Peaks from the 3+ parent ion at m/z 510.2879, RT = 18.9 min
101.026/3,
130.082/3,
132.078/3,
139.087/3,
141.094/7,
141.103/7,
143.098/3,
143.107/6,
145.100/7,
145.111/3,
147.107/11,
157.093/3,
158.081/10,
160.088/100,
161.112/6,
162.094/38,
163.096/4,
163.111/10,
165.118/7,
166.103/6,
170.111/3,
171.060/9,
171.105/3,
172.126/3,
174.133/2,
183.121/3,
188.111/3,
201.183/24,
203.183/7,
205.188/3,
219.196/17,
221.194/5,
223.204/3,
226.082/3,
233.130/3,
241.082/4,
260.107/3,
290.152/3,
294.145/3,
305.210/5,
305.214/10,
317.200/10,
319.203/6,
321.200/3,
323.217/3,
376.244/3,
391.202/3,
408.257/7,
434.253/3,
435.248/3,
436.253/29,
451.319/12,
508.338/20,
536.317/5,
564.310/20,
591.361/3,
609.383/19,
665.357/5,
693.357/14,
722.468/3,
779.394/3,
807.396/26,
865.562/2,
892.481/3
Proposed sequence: (itraq8)-MQENITGK(itraq8) [confident]
Modified residues: an iTRAQ 8-plex tag on the N-terminus and an iTRAQ 8-plex tag on K8 | Molecular formula: C51[13C]14H113N17[15N]2O20S | Monoisotopic mass: 1527.8540 Da | Precursor error: -7.9 ppm | Intensity explained: 29% | Bond coverage: 7 of 7 | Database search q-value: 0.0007 | Protein's organism: Mus musculus | Neutral mass: 1527.842 Da | Residues the ladder does not order: none
Ions assigned: 436.25 is b1, 807.40 is b4, 508.34 is y2, 564.31 is b2, 609.38 is y3, 693.36 is b3, 451.32 is y1, 408.26 is a1, 665.36 is a3, 536.32 is a2, 305.21 is intact tag, 722.47 is y4

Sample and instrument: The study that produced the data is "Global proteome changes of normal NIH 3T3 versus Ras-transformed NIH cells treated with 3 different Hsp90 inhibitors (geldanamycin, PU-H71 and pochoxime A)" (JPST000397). Organism of origin: Mus musculus. Recorded for this sample: material: cultured fibroblast cells; time: 24 h treatment; medium: DMEM with 10% fetal bovine serum; mixed in run: normal NIH-3T3 and Ras-transformed NIH-3T3 cells treated with vehicle (DMSO), geldanamycin, PU-H71 or pochoxime A. Protease: trypsin. Spectra from TripleTOF 5600.